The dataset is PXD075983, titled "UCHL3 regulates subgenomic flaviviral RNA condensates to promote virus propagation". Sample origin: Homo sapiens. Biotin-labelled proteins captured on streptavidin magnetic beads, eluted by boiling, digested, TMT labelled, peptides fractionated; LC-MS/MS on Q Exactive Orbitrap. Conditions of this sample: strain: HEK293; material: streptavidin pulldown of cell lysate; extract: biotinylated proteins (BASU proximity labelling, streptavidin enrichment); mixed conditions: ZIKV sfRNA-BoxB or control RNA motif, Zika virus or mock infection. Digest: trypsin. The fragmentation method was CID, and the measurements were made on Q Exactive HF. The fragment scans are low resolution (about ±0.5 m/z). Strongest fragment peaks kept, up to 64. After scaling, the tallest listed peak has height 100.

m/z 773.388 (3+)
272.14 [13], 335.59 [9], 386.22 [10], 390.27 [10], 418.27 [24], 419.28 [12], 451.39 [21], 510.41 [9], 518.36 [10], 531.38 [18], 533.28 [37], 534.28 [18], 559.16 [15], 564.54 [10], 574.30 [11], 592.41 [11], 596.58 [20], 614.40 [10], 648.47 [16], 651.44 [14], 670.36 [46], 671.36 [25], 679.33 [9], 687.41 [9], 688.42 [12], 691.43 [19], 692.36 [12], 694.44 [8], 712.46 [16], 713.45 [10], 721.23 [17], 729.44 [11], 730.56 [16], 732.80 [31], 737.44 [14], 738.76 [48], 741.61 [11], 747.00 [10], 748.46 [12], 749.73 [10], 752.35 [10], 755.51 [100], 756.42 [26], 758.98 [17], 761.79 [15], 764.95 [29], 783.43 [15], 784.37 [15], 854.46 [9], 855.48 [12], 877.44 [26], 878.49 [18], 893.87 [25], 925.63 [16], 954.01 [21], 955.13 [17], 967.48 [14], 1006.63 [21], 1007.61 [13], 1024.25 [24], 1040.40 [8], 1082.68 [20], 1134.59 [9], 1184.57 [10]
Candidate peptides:
1. [+304.2071]-LLC[+57.0215]GEEQGSDAALHFNPR - near certain
Theoretical neutral mass: 2317.1446 Da | Matched intensity: 34% | Bond coverage: 14 of 17 | From protein: Galectin-7 (LGALS7, P47929) | Protein positions: 37-54 | Organism: Homo sapiens | Observed mass: 2317.142 Da | Termini: one end was not made by the enzyme
Ion assignments: y5 670.36 | y4 533.28 | b11++ 732.80 | b5 877.44 | y5 isotope 671.36 | b16++ 1024.25 | b1 418.27 | b3 691.43 | b5 isotope 878.49 | b2 531.38 | y8 925.63 | y6 783.43 | y2 272.14 | b4 748.46 | a1 390.27 | y10++ 564.54 | y3 386.22 | y11 1184.57 | b7 1134.59 | y7 854.46